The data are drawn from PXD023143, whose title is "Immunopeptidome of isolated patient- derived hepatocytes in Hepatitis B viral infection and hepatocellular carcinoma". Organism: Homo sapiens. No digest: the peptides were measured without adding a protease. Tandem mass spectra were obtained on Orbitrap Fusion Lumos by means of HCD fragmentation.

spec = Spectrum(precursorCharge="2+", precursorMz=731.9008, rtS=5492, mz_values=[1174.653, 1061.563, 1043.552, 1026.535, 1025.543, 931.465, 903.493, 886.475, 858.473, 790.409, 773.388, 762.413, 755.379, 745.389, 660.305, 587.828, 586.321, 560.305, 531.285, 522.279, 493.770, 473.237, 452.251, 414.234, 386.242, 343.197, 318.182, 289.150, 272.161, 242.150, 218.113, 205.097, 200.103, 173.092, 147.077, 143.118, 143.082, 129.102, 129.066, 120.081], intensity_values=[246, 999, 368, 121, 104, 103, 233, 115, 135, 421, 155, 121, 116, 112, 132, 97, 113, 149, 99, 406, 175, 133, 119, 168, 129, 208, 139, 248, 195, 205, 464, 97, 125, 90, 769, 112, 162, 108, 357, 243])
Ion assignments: {"y2 +GA": 147.077, "y3 +A": 218.113, "y4 +A": 289.150, "y7 +TGL": 560.305, "b2 +FG": 205.097, "b3 +I": 318.182, "b8": 790.409, "b9 +I": 903.493, "b11 +TG": 1061.563, "b12 +L": 1174.653, "y2-H2O": 129.066, "y3-H2O": 200.103, "b7-NH3": 660.305, "b8-NH3": 773.388, "b9-NH3": 886.475, "b11-H2O": 1043.552, "a8": 762.413, "internal-AA": 143.082, "internal-GLA": 242.150, "internal-ITG": 272.161, "internal-TGLA": 343.197, "F immonium": 120.081}
Shortlist:
1. FGISTGNLITGLAAGA - near certain, 99%
Share of listed intensity explained: 72%; Bond coverage: 8 of 15; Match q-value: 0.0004; Species: Homo sapiens; Observed mass: 1461.787 Da; Order taken from the database: F1-G2, S4-L8, T10-G11, G15-A16